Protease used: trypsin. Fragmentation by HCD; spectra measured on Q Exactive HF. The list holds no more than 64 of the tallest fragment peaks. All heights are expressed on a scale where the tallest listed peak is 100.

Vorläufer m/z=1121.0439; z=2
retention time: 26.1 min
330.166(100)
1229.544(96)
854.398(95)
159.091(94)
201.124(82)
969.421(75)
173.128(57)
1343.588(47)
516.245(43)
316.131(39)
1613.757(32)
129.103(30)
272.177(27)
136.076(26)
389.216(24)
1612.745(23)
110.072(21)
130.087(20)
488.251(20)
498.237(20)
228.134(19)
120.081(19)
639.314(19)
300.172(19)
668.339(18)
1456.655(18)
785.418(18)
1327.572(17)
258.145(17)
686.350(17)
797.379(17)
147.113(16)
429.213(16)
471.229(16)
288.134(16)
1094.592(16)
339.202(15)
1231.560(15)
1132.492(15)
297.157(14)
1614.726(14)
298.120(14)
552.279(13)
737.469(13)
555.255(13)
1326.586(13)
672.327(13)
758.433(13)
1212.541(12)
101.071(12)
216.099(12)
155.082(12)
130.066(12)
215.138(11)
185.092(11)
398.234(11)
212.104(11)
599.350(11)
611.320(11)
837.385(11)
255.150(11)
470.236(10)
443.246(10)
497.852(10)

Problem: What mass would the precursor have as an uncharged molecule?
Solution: Neutral mass = 2 × (m/z − 1.00728) = 2240.073 Da.

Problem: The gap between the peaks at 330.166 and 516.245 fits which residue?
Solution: The distance between the peaks is 186.079, which fits the residue mass of tryptophan (W), 186.079.

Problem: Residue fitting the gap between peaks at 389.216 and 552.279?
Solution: Subtraction gives 163.063, which matches the residue mass of tyrosine (Y) (163.063).

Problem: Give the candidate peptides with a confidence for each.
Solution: SLEWIGVINPYN(+0.98)GGTSYNQK
Confidence: secure
Could also be: -

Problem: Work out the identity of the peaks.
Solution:
m/z 147.113: y1
m/z 389.216: y3
m/z 552.279: y4
m/z 639.314: y5
m/z 797.379: y7
m/z 854.398: y8
m/z 969.421: y9
m/z 1132.492: y10
m/z 1229.544: y11
m/z 1343.588: y12
m/z 201.124: b2
m/z 330.166: b3
m/z 516.245: b4
m/z 686.350: b6
m/z 785.418: b7
m/z 129.103: y1-H2O
m/z 130.087: y1-NH3
m/z 258.145: y2-NH3
m/z 498.237: b4-H2O
m/z 611.320: b5-H2O
m/z 668.339: b6-H2O
m/z 173.128: a2
m/z 488.251: a4
m/z 212.104: internal NP
m/z 216.099: internal GGT
m/z 228.134: internal IN
m/z 272.177: internal WI-CO
m/z 288.134: internal EW-CO
m/z 298.120: internal EW-H2O
m/z 300.172: internal WI
m/z 316.131: internal EW
m/z 429.213: internal LEW
m/z 101.071: imm. Q
m/z 136.076: imm. Y
m/z 159.091: imm. W

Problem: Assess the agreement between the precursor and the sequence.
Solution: Referenced to the computed m/z of 1121.0448, the error is -0.8 ppm.

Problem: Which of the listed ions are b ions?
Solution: b2, b3, b4, b6 and b7.